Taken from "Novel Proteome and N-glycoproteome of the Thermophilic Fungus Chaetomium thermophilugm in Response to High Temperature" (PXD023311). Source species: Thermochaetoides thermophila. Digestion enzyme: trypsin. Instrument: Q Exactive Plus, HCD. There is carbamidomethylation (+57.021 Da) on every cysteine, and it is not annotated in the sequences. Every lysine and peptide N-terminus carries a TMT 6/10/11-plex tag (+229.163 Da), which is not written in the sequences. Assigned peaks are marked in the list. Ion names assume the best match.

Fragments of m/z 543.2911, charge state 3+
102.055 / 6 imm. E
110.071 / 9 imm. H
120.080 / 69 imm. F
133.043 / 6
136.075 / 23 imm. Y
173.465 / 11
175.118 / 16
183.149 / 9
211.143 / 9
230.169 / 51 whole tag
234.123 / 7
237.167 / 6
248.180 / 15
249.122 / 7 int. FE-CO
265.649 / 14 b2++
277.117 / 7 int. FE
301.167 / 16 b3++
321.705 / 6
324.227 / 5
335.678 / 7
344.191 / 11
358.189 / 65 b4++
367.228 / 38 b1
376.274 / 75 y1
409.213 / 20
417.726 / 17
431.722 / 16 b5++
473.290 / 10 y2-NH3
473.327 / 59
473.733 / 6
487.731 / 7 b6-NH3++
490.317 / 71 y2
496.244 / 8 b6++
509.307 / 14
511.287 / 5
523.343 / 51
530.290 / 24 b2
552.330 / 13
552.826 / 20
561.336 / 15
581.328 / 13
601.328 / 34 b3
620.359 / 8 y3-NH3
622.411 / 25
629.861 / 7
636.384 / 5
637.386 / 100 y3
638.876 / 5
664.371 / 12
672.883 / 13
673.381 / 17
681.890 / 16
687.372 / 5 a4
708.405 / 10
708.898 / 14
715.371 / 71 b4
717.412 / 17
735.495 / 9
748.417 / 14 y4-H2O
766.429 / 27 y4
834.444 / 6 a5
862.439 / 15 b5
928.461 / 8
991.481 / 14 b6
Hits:
1) HYANFEFNK [0.99]
Elemental formula: C71[13C]8H112N16[15N]2O19
Intensity explained: 62%
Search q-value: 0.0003
Protein: Isoleucine--tRNA ligase, mitochondrial (CTHT_0073700, G0SHX4)
Protein's organism: Chaetomium thermophilum